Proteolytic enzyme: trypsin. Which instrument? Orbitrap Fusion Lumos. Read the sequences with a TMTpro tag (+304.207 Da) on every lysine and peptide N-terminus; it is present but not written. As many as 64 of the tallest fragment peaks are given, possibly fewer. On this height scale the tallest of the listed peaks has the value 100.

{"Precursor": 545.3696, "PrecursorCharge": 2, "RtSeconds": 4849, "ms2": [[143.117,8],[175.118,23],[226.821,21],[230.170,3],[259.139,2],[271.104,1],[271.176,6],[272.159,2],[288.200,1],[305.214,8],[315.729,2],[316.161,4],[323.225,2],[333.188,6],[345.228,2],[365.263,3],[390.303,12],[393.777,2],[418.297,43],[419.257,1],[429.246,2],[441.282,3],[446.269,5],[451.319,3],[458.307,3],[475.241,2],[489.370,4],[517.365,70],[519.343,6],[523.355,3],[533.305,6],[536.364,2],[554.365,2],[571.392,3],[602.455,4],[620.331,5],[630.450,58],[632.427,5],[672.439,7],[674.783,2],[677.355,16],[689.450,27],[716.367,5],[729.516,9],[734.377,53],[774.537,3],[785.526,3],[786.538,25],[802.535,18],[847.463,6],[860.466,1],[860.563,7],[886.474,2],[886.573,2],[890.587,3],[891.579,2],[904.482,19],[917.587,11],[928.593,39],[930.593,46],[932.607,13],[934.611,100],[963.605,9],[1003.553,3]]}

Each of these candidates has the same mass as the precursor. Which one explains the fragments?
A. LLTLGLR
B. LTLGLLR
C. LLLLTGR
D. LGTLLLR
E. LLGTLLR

B fits best. In terms of matched b and y ions, the counts are 8 for A, 10 for B, 5 for C, 6 for D and 6 for E.

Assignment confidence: secure, 98%
Explained peaks:
- 175.118: y1
- 288.200: y2
- 458.307: y4
- 571.392: y5
- 672.439: y6
- 418.297: b1
- 519.343: b2
- 632.427: b3
- 689.450: b4
- 802.535: b5
- 271.176: y2-NH3
- 441.282: y4-NH3
- 554.365: y5-NH3
- 390.303: a1
- 774.537: a5
- 536.364: p-H2O 2+
- 272.159: int. TLG
- 305.214: intact tag